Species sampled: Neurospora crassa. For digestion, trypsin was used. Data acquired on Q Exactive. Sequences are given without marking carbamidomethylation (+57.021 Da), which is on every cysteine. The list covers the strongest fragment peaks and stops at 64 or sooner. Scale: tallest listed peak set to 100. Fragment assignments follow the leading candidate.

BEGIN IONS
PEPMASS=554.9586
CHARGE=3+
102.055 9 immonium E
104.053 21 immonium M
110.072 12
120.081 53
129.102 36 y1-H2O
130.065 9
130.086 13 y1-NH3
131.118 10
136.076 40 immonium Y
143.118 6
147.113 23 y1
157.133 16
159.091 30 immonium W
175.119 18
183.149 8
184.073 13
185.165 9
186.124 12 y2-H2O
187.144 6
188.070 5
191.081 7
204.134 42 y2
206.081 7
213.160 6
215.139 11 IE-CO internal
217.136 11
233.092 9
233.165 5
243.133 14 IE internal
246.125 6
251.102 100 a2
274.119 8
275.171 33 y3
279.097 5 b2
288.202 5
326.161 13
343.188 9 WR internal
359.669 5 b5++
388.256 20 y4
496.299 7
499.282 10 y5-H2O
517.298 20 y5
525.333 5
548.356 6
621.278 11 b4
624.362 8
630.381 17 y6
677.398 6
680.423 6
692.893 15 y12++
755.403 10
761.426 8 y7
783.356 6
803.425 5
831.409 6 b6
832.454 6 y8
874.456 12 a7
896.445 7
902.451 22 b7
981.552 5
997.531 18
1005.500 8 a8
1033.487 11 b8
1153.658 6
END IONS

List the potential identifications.
DYWRPLAMIELAGK [99%]

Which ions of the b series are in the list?
b2, b4, b5, b6, b7 and b8.

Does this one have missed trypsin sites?
Missed cleavages: none.

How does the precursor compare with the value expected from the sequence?
Compared with the calculated m/z (554.9606), the error amounts to -3.6 ppm.

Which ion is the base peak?
m/z 251.102 is a2: the first 2 residues (DY), charge 1+, minus CO.